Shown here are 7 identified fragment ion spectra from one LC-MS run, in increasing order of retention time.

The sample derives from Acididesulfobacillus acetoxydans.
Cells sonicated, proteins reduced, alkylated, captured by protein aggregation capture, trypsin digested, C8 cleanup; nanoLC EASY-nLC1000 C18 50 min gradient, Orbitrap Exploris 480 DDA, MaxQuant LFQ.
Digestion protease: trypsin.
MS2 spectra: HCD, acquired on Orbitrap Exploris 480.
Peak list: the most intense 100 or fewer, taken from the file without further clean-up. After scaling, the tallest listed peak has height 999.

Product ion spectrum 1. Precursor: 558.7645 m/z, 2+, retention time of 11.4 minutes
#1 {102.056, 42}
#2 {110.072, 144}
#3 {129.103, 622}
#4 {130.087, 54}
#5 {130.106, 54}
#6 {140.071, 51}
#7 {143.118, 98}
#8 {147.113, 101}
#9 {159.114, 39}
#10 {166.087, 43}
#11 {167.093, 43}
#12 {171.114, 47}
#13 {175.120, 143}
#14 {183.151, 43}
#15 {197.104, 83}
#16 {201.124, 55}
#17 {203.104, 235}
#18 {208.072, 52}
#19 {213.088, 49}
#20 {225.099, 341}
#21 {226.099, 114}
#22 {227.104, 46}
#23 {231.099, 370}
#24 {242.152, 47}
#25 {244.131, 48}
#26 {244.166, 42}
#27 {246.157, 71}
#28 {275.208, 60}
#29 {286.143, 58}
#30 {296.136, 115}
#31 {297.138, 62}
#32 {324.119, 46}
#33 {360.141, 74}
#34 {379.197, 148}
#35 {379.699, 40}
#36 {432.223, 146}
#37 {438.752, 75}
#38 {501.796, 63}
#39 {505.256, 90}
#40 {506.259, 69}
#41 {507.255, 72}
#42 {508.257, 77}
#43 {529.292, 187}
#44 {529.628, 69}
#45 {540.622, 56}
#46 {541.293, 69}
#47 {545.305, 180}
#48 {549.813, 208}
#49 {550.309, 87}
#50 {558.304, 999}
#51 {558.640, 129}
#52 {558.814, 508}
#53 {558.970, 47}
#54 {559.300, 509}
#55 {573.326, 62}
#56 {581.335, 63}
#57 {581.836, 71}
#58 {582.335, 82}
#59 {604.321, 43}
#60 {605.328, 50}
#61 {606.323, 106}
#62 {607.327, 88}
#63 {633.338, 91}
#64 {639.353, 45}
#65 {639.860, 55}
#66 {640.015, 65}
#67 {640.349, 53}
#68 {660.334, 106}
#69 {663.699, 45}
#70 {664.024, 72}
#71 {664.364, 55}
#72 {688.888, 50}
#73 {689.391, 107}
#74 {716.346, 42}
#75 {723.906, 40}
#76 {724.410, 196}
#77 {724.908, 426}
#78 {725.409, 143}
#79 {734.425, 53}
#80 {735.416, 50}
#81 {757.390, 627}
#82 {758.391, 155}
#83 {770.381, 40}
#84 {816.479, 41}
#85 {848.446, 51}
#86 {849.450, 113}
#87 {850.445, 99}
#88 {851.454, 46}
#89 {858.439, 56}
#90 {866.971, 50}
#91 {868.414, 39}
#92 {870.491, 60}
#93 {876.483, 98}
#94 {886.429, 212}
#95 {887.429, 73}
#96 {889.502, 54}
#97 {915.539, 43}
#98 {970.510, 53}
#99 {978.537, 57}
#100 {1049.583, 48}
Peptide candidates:
  TEEPDLGEAR 0.99
Matched intensity: 24%
Peak labels: immonium E 102.056, y1 175.120, a2 203.104, b2-H2O 213.088, b2 231.099, y2 246.157, int. DLG 286.143, b3 360.141, y7++ 379.197, y7++ isotope 379.699, y4 432.223, y5 545.305, y6 660.334, y7 757.390, y7 isotope 758.391, y8-H2O 868.414, y8 886.429, y8 isotope 887.429

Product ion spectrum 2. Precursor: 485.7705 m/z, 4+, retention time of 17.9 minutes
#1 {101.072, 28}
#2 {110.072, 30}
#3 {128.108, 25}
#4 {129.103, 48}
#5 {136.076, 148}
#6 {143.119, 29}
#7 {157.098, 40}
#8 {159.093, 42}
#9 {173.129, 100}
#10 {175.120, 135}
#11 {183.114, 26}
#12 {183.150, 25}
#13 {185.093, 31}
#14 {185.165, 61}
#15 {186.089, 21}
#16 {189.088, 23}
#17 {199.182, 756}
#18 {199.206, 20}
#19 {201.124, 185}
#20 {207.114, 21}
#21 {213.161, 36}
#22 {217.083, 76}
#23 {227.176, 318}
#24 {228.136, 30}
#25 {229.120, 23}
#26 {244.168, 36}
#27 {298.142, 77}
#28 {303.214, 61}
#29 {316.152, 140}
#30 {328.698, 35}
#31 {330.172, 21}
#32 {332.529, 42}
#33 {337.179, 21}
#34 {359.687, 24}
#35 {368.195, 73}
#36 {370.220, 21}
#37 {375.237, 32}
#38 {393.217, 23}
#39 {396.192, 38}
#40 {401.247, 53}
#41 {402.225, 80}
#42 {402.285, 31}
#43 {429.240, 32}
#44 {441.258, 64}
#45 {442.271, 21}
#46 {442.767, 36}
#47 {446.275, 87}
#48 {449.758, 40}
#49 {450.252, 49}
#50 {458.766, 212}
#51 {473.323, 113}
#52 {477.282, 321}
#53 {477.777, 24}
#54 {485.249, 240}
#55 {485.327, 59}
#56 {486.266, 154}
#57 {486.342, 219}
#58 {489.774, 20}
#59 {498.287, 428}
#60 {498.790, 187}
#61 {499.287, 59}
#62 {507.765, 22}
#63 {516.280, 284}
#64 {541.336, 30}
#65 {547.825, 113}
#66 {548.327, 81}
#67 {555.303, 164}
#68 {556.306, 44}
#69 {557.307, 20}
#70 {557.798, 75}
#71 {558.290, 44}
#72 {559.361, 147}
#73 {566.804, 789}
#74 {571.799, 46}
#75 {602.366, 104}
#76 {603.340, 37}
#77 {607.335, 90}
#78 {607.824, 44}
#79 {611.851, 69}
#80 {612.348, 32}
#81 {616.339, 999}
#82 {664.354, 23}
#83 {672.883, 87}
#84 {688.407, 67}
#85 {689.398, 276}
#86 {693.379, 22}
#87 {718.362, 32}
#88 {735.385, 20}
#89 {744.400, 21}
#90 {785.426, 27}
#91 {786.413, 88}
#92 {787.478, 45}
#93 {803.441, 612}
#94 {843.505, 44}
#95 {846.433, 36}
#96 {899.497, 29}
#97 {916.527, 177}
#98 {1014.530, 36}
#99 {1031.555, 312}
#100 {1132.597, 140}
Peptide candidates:
  RVGGANYQVPIEVRPER 0.99
Matched intensity: 18%
Peak labels: immonium Q 101.072, immonium Y 136.076, y1 175.120, y5++ 328.698, y8+++ 332.529, b7++ 359.687, b4 370.220, y6++ 393.217, b5 441.258, y7++ 449.758, y8-NH3++ 489.774, y8++ 498.287, y8++ isotope 498.790, y8++ 2nd isotope 499.287, y9++ 547.825, y9++ isotope 548.327, b6 555.303, b6 isotope 556.306, b6 2nd isotope 557.307, y10-NH3++ 603.340, y10++ 611.851, y10++ isotope 612.348, y11++ 693.379, b7 718.362, y6 785.426, b8 846.433
Probable second peptide in the scan: LIVTDINSEAVKR (3+), giving b2 227.176, y2 303.214, y3 402.285, y4 473.323, y5 602.366, y6 689.398, y7 803.441, y8 916.527, y9 1031.555, y10 1132.597

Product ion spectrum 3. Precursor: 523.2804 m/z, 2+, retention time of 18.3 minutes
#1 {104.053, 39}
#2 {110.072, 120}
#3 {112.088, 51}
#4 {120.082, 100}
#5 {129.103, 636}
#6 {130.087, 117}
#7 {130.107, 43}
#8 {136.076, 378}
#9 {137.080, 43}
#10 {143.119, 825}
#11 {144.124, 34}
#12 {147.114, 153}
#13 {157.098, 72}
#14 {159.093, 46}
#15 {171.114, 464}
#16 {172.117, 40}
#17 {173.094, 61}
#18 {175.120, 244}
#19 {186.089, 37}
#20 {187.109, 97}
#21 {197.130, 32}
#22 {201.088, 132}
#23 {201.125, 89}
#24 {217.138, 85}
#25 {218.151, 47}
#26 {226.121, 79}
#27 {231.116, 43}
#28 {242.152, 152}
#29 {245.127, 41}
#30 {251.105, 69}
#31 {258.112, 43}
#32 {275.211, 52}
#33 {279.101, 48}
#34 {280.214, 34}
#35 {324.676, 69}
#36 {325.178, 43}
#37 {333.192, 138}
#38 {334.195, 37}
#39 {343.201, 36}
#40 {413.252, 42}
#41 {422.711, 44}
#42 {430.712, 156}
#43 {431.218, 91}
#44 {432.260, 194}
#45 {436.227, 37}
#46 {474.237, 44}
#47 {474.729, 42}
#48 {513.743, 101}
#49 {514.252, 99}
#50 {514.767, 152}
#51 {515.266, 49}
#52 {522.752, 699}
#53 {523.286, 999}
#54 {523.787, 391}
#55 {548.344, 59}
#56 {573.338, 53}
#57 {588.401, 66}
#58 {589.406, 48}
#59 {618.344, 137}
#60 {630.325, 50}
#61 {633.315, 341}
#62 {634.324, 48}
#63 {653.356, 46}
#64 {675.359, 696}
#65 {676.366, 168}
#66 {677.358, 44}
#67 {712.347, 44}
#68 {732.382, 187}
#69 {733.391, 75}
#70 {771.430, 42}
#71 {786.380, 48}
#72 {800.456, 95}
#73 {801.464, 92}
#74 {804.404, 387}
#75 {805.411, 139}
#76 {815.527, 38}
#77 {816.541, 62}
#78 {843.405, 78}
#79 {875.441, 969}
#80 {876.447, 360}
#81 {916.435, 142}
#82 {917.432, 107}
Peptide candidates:
  AVAEGWVSAR 0.99
Matched intensity: 44%
Peak labels: immonium R-NH3 112.088, a2 143.119, immonium W 159.093, b2 171.114, b2 isotope 172.117, int. AE-CO 173.094, y1 175.120, int. VS 187.109, int. AE 201.088, b3 242.152, int. AEG 258.112, y3 333.192, y3 isotope 334.195, y4 432.260, prec-NH3++ 514.767, prec-NH3++ isotope 515.266, y5 618.344, y6 675.359, y6 isotope 676.366, y7 804.404, y7 isotope 805.411, y8 875.441, y8 isotope 876.447

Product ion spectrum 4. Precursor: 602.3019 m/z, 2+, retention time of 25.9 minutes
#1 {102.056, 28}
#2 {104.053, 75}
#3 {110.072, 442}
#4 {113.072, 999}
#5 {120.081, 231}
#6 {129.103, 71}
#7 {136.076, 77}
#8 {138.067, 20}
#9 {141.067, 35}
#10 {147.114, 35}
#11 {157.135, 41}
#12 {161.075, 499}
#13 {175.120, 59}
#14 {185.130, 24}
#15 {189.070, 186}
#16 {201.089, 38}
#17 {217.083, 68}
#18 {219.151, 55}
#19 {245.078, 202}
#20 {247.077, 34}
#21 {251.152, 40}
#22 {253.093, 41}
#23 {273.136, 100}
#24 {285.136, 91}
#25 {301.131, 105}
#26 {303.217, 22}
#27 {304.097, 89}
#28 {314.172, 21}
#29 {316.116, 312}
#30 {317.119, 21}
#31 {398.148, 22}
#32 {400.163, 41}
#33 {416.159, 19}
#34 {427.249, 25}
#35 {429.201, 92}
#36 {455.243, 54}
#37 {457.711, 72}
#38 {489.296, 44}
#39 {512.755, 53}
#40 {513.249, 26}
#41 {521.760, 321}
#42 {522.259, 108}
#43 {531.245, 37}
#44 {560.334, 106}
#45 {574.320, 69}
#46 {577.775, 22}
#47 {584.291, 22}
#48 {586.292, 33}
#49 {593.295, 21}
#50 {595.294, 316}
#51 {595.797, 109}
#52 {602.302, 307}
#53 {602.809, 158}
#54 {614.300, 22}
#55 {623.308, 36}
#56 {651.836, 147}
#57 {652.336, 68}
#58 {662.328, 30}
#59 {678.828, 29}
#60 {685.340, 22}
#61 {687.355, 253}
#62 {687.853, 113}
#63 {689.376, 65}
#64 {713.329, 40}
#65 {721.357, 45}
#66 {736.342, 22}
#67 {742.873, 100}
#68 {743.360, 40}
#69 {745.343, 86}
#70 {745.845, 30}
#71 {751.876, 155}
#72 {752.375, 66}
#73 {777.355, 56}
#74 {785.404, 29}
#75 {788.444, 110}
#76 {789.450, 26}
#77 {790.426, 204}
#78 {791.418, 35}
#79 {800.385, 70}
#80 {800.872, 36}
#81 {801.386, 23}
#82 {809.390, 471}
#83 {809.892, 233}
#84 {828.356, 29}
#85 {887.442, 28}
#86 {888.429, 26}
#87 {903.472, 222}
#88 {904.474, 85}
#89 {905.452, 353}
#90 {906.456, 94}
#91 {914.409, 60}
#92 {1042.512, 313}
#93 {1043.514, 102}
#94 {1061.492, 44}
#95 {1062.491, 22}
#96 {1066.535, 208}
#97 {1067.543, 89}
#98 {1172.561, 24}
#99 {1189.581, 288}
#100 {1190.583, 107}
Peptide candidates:
  HYDWQSLVR 0.98
Matched intensity: 19%
Peak labels: immonium H 110.072, immonium Y 136.076, y1 175.120, a2 273.136, b2 301.131, b3-H2O 398.148, b6-H2O++ 400.163, b3 416.159, prec-H2O++ 593.295, prec++ 602.302, prec++ isotope 602.809, y6 788.444, y6 isotope 789.450, y7 903.472, y7 isotope 904.474, y8 1066.535, y8 isotope 1067.543
Probable second peptide in the scan: GMDEAIFHDTEAWRK (3+), giving y1 147.114, b2 189.070, y2 303.217, b3 304.097, y3 489.296, y4 560.334, y5 689.376, y6 790.426, y7 905.452, y8 1042.512, y9 1189.581

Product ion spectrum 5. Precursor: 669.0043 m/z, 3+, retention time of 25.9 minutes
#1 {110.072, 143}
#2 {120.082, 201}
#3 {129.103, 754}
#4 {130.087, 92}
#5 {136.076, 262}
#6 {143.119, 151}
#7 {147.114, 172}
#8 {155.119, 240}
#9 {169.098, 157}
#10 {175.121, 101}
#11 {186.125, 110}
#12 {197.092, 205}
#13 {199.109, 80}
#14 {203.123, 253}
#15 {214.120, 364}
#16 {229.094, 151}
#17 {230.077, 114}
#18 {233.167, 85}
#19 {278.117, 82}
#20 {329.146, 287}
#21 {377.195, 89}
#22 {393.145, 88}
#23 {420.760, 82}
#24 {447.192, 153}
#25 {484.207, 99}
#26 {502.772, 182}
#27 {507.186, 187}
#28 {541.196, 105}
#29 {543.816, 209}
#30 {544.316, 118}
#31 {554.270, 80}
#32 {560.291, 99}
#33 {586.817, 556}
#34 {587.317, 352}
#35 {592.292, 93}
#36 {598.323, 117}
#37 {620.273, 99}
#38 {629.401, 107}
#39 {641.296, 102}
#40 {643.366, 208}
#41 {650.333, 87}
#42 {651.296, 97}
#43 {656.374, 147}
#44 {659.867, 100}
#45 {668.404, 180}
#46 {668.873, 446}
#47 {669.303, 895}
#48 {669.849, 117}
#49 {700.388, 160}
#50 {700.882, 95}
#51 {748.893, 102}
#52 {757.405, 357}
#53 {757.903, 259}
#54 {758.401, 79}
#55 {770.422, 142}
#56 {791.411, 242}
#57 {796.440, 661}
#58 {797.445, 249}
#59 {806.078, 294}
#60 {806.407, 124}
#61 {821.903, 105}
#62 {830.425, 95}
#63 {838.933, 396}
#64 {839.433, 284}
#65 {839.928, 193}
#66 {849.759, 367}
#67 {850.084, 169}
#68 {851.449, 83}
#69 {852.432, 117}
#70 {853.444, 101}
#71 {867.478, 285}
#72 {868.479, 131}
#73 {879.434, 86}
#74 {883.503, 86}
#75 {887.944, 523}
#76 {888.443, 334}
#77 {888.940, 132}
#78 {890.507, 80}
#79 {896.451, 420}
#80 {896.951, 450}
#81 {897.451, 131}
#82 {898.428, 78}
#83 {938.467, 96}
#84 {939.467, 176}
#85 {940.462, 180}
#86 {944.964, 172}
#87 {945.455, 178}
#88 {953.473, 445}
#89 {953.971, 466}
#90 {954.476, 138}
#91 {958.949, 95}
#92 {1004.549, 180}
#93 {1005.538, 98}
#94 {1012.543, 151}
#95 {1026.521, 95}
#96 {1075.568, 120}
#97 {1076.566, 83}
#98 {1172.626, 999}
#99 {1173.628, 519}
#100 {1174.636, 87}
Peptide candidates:
  VMPEQEWSQNFGPSKLK 0.90
Matched intensity: 18%
Peak labels: immonium F 120.082, y1-H2O 129.103, y1-NH3 130.087, y1 147.114, a2 203.123, y6 629.401, y15-NH3++ 879.434, y15++ 887.944, y15++ isotope 888.443, y15++ 2nd isotope 888.940, y8 890.507, y16++ 953.473, y16++ isotope 953.971, y16++ 2nd isotope 954.476
Probable second peptide in the scan: GVGIELNPVVADR (2+), giving y1 175.121, b3 214.120, y6 656.374, y7 770.422, y8 883.503, y9 1012.543

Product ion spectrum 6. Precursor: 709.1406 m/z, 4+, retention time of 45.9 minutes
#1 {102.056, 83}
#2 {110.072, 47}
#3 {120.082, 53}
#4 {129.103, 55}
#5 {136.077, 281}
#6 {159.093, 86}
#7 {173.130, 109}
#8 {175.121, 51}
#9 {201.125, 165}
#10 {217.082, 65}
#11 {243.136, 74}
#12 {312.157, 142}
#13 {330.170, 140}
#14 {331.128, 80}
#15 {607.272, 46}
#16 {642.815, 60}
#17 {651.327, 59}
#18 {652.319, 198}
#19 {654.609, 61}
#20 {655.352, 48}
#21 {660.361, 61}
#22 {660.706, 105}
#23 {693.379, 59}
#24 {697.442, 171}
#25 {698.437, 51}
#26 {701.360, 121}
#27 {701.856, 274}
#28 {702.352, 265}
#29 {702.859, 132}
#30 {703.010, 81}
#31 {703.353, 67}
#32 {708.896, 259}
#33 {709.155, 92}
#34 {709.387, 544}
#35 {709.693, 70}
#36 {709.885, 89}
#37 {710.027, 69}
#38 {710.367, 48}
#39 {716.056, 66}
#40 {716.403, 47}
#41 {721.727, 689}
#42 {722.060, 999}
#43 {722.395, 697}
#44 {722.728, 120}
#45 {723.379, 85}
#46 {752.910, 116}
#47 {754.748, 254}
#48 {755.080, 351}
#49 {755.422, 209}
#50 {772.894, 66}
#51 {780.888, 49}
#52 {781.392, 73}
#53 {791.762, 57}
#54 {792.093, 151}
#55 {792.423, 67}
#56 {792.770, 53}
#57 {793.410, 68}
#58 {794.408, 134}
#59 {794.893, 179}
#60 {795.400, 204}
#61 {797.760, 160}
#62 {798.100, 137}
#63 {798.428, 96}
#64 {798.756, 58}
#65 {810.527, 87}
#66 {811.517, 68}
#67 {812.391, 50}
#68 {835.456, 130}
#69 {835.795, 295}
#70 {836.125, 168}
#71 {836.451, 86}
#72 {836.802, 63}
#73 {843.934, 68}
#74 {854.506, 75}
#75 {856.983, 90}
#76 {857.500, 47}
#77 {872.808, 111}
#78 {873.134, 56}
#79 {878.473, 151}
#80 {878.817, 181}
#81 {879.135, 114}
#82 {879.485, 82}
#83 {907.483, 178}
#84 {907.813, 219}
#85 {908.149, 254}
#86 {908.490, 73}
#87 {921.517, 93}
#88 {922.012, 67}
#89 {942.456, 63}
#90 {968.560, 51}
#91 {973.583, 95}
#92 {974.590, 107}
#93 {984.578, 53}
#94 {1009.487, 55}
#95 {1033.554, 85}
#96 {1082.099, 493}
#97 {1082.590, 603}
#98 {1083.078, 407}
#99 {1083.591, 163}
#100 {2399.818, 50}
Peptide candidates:
  LSELEVPSHETVKNLENRVEELIR 0.99
Matched intensity: 47%
Peak labels: immonium E 102.056, immonium H 110.072, a2 173.130, y1 175.121, b2 201.125, b3-H2O 312.157, b3 330.170, b12-H2O++ 652.319, y16+++ 660.361, y18+++ 721.727, y18+++ isotope 722.060, y18+++ 2nd isotope 722.395, y18+++ 3rd isotope 722.728, y19+++ 754.748, y19+++ isotope 755.080, y20+++ 797.760, y20+++ isotope 798.100, y20+++ 2nd isotope 798.428, y20+++ 3rd isotope 798.756, y21+++ 835.456, y21+++ isotope 835.795, y21+++ 2nd isotope 836.125, y14++ 856.983, y22+++ 878.473, y23+++ 907.483, y23+++ isotope 907.813, y23+++ 2nd isotope 908.149, y23+++ 3rd isotope 908.490, y15++ 921.517, y15++ isotope 922.012, y17++ 1033.554, y18++ 1082.099

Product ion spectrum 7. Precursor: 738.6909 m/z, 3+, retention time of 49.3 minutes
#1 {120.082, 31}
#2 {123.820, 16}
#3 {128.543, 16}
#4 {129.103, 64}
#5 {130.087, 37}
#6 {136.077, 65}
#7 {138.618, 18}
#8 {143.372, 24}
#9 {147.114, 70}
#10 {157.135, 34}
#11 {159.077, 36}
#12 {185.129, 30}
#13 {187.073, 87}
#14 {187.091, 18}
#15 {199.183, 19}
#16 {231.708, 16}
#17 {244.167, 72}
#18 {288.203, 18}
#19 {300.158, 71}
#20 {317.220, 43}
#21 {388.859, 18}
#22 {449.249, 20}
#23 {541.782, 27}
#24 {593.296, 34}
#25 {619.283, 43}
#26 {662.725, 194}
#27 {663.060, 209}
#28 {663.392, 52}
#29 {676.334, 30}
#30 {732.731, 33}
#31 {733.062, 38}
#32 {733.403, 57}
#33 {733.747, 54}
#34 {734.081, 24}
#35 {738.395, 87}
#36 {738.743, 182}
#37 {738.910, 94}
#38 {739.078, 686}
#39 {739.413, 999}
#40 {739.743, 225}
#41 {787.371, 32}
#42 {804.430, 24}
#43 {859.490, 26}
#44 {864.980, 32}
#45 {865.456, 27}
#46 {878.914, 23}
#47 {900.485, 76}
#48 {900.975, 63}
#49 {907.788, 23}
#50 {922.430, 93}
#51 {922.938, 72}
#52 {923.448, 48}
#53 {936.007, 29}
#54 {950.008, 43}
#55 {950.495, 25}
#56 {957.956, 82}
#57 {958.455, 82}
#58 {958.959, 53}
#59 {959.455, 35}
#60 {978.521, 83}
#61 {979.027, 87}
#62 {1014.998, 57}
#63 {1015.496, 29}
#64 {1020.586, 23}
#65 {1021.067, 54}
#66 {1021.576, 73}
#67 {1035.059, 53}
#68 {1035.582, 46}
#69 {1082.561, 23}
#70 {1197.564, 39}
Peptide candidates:
  DALASMESVLKEMTDGEYPK 0.90
Matched intensity: 19%
Peak labels: y1-H2O 129.103, y1-NH3 130.087, immonium Y 136.077, y1 147.114, a2 159.077, b2 187.073, y2 244.167, b3 300.158, y5 593.296, y15++ 878.914, y16++ 922.430, y16++ isotope 922.938, y17++ 957.956, y17++ isotope 958.455, y17++ 2nd isotope 958.959, y17++ 3rd isotope 959.455, y10 1197.564